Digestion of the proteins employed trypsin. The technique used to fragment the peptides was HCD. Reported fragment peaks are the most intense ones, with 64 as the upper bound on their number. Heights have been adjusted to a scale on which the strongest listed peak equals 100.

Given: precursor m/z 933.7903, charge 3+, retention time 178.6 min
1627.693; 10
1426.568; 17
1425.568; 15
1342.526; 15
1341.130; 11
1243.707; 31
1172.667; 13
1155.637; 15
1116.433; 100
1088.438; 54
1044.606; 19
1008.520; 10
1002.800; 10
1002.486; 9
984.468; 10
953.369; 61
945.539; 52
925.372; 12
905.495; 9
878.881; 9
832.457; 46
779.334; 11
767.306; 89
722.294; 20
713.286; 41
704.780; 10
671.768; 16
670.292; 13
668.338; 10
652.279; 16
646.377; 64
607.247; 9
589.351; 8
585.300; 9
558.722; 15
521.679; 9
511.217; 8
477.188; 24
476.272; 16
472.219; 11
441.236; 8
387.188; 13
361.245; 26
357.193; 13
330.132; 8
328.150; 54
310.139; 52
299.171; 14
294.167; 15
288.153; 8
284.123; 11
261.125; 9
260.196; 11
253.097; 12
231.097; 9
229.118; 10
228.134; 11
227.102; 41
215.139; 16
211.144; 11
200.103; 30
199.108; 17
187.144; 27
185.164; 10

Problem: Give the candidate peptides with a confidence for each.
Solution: HRDENN(deam)GEYPETIAQVLWGLDTIK
Match confidence: near certain, 98%

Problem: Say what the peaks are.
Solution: 1116.433 = b9 | 767.306 = b6 | 646.377 = y6 | 953.369 = b8 | 1088.438 = a9 | 328.150 = int(PET) | 945.539 = y8 | 310.139 = int(PET-H2O) | 832.457 = y7 | 227.102 = int(PE) | 713.286 = b12-H2O^2 | 1243.707 = y11 | 200.103 = int(AQ) | 187.144 = int(TI-CO) | 361.245 = y3 | 477.188 = b8^2 | 722.294 = b12^2 | 1044.606 = y9 | 1426.568 = b12-H2O M+1 | 199.108 = int(PE-CO) | 215.139 = int(TI) | 476.272 = y4 | 671.768 = b11^2 | 652.279 = b5 | 1425.568 = b12-H2O | 294.167 = b2 | 558.722 = b9^2 | 1155.637 = y10-NH3 | 1342.526 = b11 | 299.171 = int(AQV) | 387.188 = int(GLDT) | 357.193 = int(LWG) | 1172.667 = y10 | 925.372 = a8 | 472.219 = int(WGLD) | 228.134 = int(QV) | 260.196 = y2 | 229.118 = int(LD) | 1008.520 = y18-NH3^2 | 1627.693 = b14 | 231.097 = int(ET) | 261.125 = int(YP) | 607.247 = b10^2 | 589.351 = y5 | 441.236 = int(PETI)

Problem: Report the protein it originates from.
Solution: magnesium chelatase (CT1955, H2VFJ5), residues 932 to 955.